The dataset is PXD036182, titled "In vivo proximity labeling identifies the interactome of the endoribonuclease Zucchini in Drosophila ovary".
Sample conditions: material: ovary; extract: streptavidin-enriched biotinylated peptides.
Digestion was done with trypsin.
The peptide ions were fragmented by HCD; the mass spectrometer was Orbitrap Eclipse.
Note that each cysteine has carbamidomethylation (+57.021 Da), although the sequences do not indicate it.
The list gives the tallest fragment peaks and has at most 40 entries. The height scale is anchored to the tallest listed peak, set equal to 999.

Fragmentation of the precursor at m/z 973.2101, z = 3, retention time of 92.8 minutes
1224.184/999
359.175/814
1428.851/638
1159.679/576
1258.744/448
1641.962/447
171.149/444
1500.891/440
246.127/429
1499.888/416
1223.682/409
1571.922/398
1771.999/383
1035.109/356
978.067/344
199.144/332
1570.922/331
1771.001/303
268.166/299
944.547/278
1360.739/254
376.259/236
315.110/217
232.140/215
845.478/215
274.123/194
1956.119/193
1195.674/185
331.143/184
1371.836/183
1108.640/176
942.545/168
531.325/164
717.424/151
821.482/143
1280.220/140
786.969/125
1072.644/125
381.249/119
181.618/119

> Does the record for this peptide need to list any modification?
No, nothing to report.

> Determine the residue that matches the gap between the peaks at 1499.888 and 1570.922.
For a gap of 71.034, the match is alanine (A), with residue mass 71.037.

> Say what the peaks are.
232.14 (y2+ +GR) | 531.33 (y5+ +TVV) | 717.42 (y7+ +SV) | 845.48 (y8+ +Q) | 944.55 (y9+ +V) | 1072.64 (y10+ +K) | 1159.68 (y11+ +S) | 1258.74 (y12+ +V) | 1371.84 (y13+ +L) | 1428.85 (y14+ +G) | 1499.89 (y15+ +A) | 1570.92 (y16+ +A) | 1641.96 (y17+ +A) | 821.48 (y17++) | 1771.00 (y18+ +E) | 942.55 (y19++ +L) | 978.07 (y20++ +A) | 1223.68 (y25++) | 1280.22 (y26++ +L) | 199.14 (b2+ +VV) | 359.18 (b3+ +C) | 171.15 (a2+) | 246.13 (CL-CO internal) | 274.12 (CL internal) | 331.14 (CLG internal) | 1224.18 (y25++ iso1) | 1500.89 (y15+ iso1) | 1571.92 (y16+ iso1) | 1772.00 (y18+ iso1)

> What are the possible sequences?
VVCLGSSFIALEAAAGLVSKVQSVTVVGR 99%

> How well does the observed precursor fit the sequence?
theoretical_mz=973.2108; error=-0.8 ppm.